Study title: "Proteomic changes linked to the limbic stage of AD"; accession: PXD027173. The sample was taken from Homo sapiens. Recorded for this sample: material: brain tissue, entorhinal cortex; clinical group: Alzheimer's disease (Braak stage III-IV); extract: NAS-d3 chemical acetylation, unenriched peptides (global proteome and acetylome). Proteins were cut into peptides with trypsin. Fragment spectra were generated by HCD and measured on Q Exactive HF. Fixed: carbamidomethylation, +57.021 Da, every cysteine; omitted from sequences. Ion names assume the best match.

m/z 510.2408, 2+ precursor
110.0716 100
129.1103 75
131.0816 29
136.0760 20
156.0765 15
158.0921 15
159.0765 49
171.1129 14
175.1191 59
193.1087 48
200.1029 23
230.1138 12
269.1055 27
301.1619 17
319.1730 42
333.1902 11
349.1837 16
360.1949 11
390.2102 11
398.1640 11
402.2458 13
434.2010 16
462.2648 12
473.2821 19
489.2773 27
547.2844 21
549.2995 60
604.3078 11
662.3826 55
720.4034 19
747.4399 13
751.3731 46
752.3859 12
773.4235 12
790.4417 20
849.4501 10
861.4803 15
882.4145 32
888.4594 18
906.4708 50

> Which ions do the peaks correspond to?
175.1191 is y1+, 319.1730 is y3+, 390.2102 is y4+, 489.2773 is y5+, 604.3078 is y6+, 751.3731 is y7+, 882.4145 is y8+, 269.1055 is b2+, 158.0921 is y1-NH3+, 301.1619 is y3-H2O+, 398.1640 is b3-H2O+, 110.0716 is imm. H

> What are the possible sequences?
1. HMFDVASGR	firm
Probably co-isolated: SAAQLSLSSR (2+), giving 159.0765 is b2+, 230.1138 is b3+, 349.1837 is y3+, 462.2648 is y4+, 549.2995 is y5+, 662.3826 is y6+, 790.4417 is y7+, 861.4803 is y8+